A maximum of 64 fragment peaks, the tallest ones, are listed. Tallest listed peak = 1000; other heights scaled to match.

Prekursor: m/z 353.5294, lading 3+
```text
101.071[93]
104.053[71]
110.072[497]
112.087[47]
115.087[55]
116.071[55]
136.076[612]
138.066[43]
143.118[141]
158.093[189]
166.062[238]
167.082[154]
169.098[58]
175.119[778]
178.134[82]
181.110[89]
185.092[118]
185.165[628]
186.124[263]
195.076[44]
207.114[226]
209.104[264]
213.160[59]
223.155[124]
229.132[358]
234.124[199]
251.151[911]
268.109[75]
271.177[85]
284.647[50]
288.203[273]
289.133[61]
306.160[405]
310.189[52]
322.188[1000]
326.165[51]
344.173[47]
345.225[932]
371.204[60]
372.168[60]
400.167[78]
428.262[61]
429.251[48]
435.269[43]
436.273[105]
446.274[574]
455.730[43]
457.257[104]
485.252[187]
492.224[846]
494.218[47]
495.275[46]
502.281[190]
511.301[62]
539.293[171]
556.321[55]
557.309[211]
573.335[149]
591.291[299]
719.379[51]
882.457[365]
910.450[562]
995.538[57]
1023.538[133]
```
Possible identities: {"LHAYQTGLR": "99%"}
Modified residues: none
Chemical formula: C47H75N15O13
Calculated monoisotopic mass: 1057.5669 Da
Precursor mass error: -0.5 ppm
Protein's organism: Bacillus subtilis
Observed mass: 1057.566 Da
What each peak is: imm Q 101.071; imm H 110.072; imm R-17 112.087; imm Y 136.076; y1-17 158.093; y1 175.119; internal-HA-28 181.110; internal-HA 209.104; a2 223.155; b4-18(2+) 234.124; b2 251.151; y2-17 271.177; y2 288.203; b3 322.188; y3 345.225; internal-HAY 372.168; y4-18 428.262; y4-17 429.251; y4 446.274; a4 457.257; b4 485.252; y5-18 556.321; y5-17 557.309; y6-18 719.379

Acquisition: The origin of the sample is Bacillus subtilis subsp. subtilis str. 168. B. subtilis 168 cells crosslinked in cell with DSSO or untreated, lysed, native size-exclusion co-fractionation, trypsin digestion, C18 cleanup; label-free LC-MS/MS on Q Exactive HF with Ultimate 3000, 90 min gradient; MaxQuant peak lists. Recorded for this sample: strain: 168. Protease for the digest: trypsin.